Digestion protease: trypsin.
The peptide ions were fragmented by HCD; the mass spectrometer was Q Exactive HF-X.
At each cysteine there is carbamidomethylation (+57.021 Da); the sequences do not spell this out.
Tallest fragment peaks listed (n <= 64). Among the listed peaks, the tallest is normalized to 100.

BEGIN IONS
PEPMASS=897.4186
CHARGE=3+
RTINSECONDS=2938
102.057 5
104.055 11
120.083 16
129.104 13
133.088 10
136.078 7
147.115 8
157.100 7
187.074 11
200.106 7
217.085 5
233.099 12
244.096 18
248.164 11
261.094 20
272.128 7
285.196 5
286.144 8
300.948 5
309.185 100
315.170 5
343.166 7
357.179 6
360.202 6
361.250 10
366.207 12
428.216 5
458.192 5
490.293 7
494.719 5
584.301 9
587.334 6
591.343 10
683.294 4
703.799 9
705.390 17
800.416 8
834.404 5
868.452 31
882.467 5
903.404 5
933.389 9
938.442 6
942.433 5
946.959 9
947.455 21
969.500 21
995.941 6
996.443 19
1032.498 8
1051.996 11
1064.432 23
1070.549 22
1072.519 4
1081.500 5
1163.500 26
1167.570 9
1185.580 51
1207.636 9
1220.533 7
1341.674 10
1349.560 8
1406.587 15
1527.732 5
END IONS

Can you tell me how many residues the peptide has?
The peptide is 24 residues long.

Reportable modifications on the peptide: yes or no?
Yes, the following: deamidation on N4.

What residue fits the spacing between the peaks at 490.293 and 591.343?
A residue mass of 101.048, that of threonine (T), matches the observed gap of 101.050.

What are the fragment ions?
y(1) +K = 147.115, y(2) +T = 248.164, y(3) +L = 361.250, y(4) +E = 490.293, y(5) +T = 591.343, y(6) +N = 705.390, y(7) +Y = 868.452, y(8) +T = 969.500, y(9) +T = 1070.549, y(10) +D = 1185.580, y(12) +GV = 1341.674, y(14) +GE = 1527.732, b(2) +ME = 261.094, b(6) = 683.294, b(8) +SY = 933.389, b(9) +M = 1064.432, b(10) +V = 1163.500, b(11) +G = 1220.533, b(12) +E = 1349.560, b(13) +G = 1406.587, b(13)²⁺ = 703.799, y(1)-H2O = 129.104, y(10)-H2O = 1167.570, b(8)-H2O²⁺ = 458.192, a(2) = 233.099, int(VG) = 157.100, int(GE) = 187.074, int(DT) = 217.085, int(GEG) = 244.096, int(GVD) = 272.128, int(LN(deam)G) = 286.144, int(VGEG) = 343.166, Imm-E = 102.057, Imm-M = 104.055, Imm-Y = 136.078

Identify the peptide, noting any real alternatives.
MELN(deam)GHSYMVGEGVDTTYNTELTK, 95%

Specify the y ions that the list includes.
y1, y2, y3, y4, y5, y6, y7, y8, y9, y10, y12 and y14.

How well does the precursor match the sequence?
The theoretical m/z is 897.4035, which gives an error of +16.8 ppm.

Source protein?
Actin-like protein N-terminal domain-containing protein (CKN69_04930, A0A2R8A3S3, Carnobacterium divergens), residues 54 to 77.

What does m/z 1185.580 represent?
The peak at m/z 1185.580 is assigned to y(10), which represents the last 10 residues (DTTYNTELTK), charge 1+.